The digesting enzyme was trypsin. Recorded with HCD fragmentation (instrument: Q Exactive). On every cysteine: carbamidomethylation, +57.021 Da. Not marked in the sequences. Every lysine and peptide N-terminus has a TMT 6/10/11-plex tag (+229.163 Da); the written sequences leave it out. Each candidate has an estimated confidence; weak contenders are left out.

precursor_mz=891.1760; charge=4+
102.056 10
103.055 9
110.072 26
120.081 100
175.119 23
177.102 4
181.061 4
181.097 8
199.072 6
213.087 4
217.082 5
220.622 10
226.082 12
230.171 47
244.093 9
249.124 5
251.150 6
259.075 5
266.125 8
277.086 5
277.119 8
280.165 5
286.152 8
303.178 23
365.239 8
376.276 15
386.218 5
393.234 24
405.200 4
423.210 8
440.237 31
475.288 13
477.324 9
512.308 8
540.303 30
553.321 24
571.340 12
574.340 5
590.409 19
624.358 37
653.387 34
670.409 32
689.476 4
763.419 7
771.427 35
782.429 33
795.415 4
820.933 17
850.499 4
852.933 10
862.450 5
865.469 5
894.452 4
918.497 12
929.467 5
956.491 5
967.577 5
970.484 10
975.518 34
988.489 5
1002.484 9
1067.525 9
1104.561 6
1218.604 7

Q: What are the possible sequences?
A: YFLEM(+15.99)SDTKDM(+15.99)SEFENEGFFALHQR
How sure: 99%

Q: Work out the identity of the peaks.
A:
175.12 → y1 +R
303.18 → y2 +Q
440.24 → y3 +H
220.62 → y3(2+)
553.32 → y4 +L
624.36 → y5 +A
771.43 → y6 +F
386.22 → y6(2+)
918.50 → y7 +F
975.52 → y8 +G
1104.56 → y9 +E
1218.60 → y10 +N
393.23 → b1 +Y
540.30 → b2 +F
653.39 → b3 +L
782.43 → b4 +E
929.47 → b5 +M(+15.99)
795.42 → b9(2+)
852.93 → b10(2+) +D
286.15 → y2-17
423.21 → y3-17
865.47 → b5-64
1067.53 → b7-64
365.24 → a1
512.31 → a2
199.07 → int. DT-18
217.08 → int. DT
226.08 → int. EN-18
244.09 → int. EN
249.12 → int. EF-28
251.15 → int. LH
259.08 → int. EM(+15.99)-18
266.13 → int. HQ
277.09 → int. EM(+15.99)
277.12 → int. EF
574.34 → int. DTK
102.06 → Imm-E
110.07 → Imm-H
120.08 → Imm-F
230.17 → cleaved tag

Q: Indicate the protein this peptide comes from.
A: Protein kinase C theta type (Prkcq, Q02111), residues 121 to 145.

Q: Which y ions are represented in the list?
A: y1, y2, y3, y4, y5, y6, y7, y8, y9 and y10.